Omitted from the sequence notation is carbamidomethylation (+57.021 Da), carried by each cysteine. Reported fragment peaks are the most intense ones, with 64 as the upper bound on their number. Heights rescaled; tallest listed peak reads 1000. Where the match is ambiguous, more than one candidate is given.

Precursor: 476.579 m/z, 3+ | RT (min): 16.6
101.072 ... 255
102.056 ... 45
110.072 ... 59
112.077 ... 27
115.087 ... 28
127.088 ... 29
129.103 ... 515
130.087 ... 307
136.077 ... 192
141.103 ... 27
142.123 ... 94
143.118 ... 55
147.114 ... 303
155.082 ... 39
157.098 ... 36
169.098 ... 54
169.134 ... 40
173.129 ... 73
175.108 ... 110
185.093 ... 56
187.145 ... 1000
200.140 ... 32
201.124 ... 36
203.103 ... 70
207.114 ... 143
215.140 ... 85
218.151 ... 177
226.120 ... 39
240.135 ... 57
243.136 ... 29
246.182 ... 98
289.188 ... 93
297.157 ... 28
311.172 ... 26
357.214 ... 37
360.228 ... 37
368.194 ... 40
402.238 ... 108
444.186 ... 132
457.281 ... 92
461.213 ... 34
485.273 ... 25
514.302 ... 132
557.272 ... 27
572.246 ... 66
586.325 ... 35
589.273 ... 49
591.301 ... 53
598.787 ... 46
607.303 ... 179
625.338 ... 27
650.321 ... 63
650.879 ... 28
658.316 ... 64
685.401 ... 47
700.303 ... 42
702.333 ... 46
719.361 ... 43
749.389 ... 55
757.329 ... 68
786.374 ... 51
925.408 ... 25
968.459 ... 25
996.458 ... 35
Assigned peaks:
147.114 → y1 +K
218.151 → y2 +A
289.188 → y3 +A
360.228 → y4 +A
457.281 → y5 +P
514.302 → y6 +G
607.303 → y12^2
215.140 → b2 +TI
658.316 → b6
786.374 → b7 +Q
129.103 → y1-H2O
130.087 → y1-NH3
200.140 → y2-H2O
201.124 → y2-NH3
625.338 → y7-NH3
598.787 → y12-NH3^2
187.145 → a2
127.088 → internal-GP-CO
141.103 → internal-PA-CO
155.082 → internal-GP
169.098 → internal-PA
226.120 → internal-GPA
240.135 → internal-PAA
297.157 → internal-GPAA
311.172 → internal-PAAA
444.186 → internal-GRDD
101.072 → immonium Q
Match: TIGRDDQQGPAAAK (confidence 0.99)
Chemical formula: C58H98N20O22
Calculated mass: 1426.7165 Da
Intensity explained: 65%
Cleavages seen: 9 of 13
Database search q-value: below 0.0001
Protein match: Leucine-, isoleucine-, valine-, threonine-, and alanine-binding protein (braC, A0ABR4RJI8)
Residues: 146-159
Organism: Bordetella bronchiseptica
Neutral mass: 1426.715 Da
Order not fixed by the main ion series: T1-I2, G3-D6

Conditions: The sample under study is from Bordetella bronchiseptica. Digestion enzyme: trypsin. The mass spectrometer used for acquisition was Q Exactive.